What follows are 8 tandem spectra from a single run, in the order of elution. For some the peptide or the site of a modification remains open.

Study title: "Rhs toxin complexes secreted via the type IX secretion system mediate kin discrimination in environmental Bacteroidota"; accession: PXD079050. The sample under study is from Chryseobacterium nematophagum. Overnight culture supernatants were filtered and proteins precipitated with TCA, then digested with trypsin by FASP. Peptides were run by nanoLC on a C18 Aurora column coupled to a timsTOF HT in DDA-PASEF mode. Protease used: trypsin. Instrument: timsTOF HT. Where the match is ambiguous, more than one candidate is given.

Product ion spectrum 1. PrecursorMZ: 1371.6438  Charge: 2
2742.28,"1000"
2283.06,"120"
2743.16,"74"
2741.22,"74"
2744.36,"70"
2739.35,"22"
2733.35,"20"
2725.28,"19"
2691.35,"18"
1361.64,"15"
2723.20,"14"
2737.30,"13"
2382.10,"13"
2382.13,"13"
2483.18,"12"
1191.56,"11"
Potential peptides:
1. C(+57.02)VTVPGPVENN(+0.98)GC(+57.02)PVATTGPVTEETR (prob. 0.35)
2. C(+57.02)VTVPGPVEN(+0.98)NGC(+57.02)PVATTGPVTEETR (prob. 0.10)
The site of the modification is ambiguous.
Neutral mass: 2741.273 Da
Peak identities, taking the likeliest candidate: y22 (2283.06); y23 (2382.13); y23 2+ (1191.56); y24 (2483.18); prec (2742.28)

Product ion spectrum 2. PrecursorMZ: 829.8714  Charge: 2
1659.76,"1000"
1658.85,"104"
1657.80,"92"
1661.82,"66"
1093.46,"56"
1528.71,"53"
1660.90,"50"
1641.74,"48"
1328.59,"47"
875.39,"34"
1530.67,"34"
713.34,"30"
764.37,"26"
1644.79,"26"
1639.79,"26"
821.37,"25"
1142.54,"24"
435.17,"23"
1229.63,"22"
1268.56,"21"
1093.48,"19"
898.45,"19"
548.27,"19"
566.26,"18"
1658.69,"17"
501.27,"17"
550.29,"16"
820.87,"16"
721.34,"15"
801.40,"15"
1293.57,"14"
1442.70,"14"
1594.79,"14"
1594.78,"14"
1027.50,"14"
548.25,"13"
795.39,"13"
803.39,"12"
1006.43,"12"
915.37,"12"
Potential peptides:
1. MAYSLSMMENPQQ(+0.98)K (prob. 0.45)
2. MAYSLSMMENPQ(+0.98)QK (prob. 0.40)
The site of the modification is ambiguous.
Neutral mass: 1657.728 Da
Peak identities, taking the likeliest candidate: y4 (501.27); y7 (875.39); y8 (1006.43); y9 (1093.46); y11 (1293.57); b5 (566.26); b8 (915.37); b4-H2O (435.17); b5-H2O (548.25)

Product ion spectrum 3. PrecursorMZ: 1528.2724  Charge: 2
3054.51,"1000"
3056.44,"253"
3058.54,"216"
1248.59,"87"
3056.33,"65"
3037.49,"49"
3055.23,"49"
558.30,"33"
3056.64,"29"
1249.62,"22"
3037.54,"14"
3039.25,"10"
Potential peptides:
1. ASYGTQGNQN(+0.98)LIPPAQGNNPIFTLPNATR (prob. 0.15)
2. ASYGTQGNQ(+0.98)NLIPPAQGNNPIFTLPNATR (prob. 0.15)
3. ASYGTQ(+0.98)GNQNLIPPAQGNNPIFTLPNATR (prob. 0.15)
4. ASYGTQGN(+0.98)QNLIPPAQGNNPIFTLPNATR (prob. 0.10)
The site of the modification is ambiguous.
Neutral mass: 3054.530 Da
Peak identities, taking the likeliest candidate: y5 (558.30); b12 (1248.59)

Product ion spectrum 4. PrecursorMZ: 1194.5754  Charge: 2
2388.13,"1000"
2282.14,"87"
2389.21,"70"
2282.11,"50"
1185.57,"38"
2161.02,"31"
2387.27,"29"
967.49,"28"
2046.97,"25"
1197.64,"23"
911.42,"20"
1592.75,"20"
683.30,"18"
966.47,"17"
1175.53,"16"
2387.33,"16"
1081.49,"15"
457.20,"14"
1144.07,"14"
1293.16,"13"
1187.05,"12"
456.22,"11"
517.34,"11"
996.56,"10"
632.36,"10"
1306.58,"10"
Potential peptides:
1. NINN(+0.98)PEIDTYMSSYIDELKK (prob. 0.65)
2. NIN(+0.98)NPEIDTYMSSYIDELKK (prob. 0.15)
3. N(+0.98)INNPEIDTYMSSYIDELKK (prob. 0.10)
The site of the modification is ambiguous.
Neutral mass: 2387.136 Da
Peak identities, taking the likeliest candidate: y4 (517.34); y5 (632.36); y13 (1592.75); y16 2+ (966.47); y17 (2046.97); y18 (2161.02); b4 (457.20); b6 (683.30); b8 (911.42); b10 (1175.53); b11 (1306.58); prec-H2O 2+ (1185.57); prec (2388.13)

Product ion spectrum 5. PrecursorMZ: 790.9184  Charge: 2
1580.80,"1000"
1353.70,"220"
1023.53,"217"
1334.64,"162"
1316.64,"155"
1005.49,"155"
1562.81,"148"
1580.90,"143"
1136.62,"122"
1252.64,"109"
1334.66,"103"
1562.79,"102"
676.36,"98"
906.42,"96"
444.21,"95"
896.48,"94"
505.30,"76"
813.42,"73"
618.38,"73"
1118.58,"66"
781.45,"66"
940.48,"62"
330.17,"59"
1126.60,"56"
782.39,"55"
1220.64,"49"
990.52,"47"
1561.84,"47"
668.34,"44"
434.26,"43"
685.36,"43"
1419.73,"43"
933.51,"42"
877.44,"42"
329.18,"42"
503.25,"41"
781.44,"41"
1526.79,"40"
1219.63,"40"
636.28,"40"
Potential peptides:
1. NLTDLQN(+0.98)YLASVTK (prob. 0.95)
Precursor mass error: +8.2 ppm
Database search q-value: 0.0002
Neutral mass: 1579.822 Da
Peak identities: y4 (434.26); y5 (505.30); y6 (618.38); y7 (781.45); y8 (896.48); y11 (1252.64); y12 (1353.70); b3 (329.18); b4 (444.21); b6 (685.36); b6-NH3 (668.34); b12-NH3 (1316.64); prec-NH3 2+ (782.39); int(LTD) (330.17)

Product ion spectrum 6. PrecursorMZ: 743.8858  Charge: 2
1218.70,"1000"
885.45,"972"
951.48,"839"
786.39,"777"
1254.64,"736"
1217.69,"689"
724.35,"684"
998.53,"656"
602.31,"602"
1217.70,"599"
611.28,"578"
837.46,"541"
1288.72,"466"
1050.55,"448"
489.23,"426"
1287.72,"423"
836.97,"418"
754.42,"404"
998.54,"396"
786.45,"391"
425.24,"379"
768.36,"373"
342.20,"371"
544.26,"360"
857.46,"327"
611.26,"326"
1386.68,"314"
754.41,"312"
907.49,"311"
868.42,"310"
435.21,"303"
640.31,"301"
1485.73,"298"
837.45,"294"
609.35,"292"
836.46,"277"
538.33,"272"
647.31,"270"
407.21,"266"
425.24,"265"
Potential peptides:
1. MGLNQLEVILNN(+0.98)Q (prob. 0.40)
2. MGLNQLEVILN(+0.98)NQ (prob. 0.25)
3. MGLNQLEVILNNQ(+0.98) (prob. 0.15)
The site of the modification is ambiguous.
Neutral mass: 1485.757 Da
Peak identities, taking the likeliest candidate: y4 (489.23); y5 (602.31); b5 (544.26); b7 (786.39); b8 (885.45); b9 (998.53); b6-NH3 (640.31); b8-NH3 (868.42); a8 (857.46); int(LEV) (342.20)

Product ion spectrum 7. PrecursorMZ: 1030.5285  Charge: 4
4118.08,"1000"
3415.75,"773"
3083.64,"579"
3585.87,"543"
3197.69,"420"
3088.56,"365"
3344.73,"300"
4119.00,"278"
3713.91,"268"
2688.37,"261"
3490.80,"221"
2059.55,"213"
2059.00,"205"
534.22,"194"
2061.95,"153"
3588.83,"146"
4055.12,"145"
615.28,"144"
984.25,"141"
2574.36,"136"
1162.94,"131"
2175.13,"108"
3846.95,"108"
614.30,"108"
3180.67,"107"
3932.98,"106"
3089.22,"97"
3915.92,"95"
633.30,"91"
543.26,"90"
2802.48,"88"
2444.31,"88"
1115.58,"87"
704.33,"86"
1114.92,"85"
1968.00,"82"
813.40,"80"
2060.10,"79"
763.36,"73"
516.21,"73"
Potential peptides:
1. SVSMQ(+0.98)VAAM(+15.99)NPIALDETAVSQETIDKELEIERELLTK (prob. 0.85)
Precursor mass error: +4.8 ppm
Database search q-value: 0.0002
Neutral mass: 4118.085 Da
Peak identities: y22 (2574.36); y24 (2802.48); y27 (3083.64); y28 (3197.69); y29 (3344.73); y29 3+ (1115.58); y30 (3415.75); y31 3+ (1162.94); y32 (3585.87); y35 (3932.98); b5 (534.22); b6 (633.30); b7 (704.33); y28-NH3 (3180.67); y35-NH3 (3915.92); b5-H2O (516.21); b6-H2O (615.28)

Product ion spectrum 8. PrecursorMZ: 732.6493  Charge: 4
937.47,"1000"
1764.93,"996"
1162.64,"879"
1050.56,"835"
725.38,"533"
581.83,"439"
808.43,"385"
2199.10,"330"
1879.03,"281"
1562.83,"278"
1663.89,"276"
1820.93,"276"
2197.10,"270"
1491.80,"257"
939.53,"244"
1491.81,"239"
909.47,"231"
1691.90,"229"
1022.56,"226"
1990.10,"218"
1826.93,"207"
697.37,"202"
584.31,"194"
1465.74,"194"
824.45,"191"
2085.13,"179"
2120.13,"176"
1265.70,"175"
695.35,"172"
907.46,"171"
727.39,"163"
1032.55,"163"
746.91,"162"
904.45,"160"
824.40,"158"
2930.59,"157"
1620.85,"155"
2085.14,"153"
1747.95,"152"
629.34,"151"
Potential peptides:
1. HKENSVIEIITTASQ(+0.98)IPQIVGTEYKK (prob. 0.85)
Precursor mass error: +1.0 ppm
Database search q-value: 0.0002
Neutral mass: 2926.568 Da
Peak identities: y6 (725.38); y7 (824.45); y10 (1162.64); y10 2+ (581.83); y13 (1491.81); y14 (1562.83); y15 (1663.89); y16 (1764.93); y17 2+ (939.53); y19 (2120.13); b6 (695.35); b7 (808.43); b8 (937.47); b9 (1050.56); b9-H2O (1032.55); b16-H2O (1747.95); a8 (909.47); a9 (1022.56)